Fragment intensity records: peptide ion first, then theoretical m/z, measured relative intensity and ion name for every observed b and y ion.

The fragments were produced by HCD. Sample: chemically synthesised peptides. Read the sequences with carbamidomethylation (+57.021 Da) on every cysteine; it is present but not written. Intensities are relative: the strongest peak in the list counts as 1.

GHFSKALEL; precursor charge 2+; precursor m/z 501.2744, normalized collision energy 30
132.102   0.110 <y1>
195.088   1.000 <b2>
261.145   0.060 <y2>
342.156   0.230 <b3>
371.206   0.100 <b7 2+>
374.229   0.020 <y3>
429.188   0.050 <b4>
435.727   0.190 <b8 2+>
472.764   0.140 <y8 2+>
557.283   0.070 <b5>
573.361   0.060 <y5>
628.320   0.130 <b6>
660.393   0.180 <y6>
741.404   0.160 <b7>
807.461   0.410 <y7>
870.447   0.090 <b8>

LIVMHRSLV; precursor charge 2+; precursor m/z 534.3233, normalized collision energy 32
118.086   0.080 <y1>
227.175   0.430 <b2>
306.185   0.100 <y5 2+>
326.244   0.090 <b3>
371.705   0.140 <y6 2+>
419.242   0.050 <b7 2+>
421.239   0.250 <y7 2+>
474.303   0.080 <y4>
475.784   0.040 <b8 2+>
477.781   0.080 <y8 2+>
611.362   0.340 <y5>
742.403   0.580 <y6>
841.471   1.000 <y7>
950.560   0.030 <b8>
954.555   0.090 <y8>

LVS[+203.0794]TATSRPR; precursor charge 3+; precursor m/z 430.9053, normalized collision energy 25
175.119   0.030 <y1>
213.160   0.300 <b2>
272.172   0.080 <y2>
344.198   0.010 <y6 2+>
394.722   0.030 <y7 2+>
515.305   0.030 <y4>
539.778   1.000 <y8 2+>
589.312   0.210 <y9 2+>
616.353   0.070 <y5>
687.390   0.050 <y6>
788.437   0.040 <y7>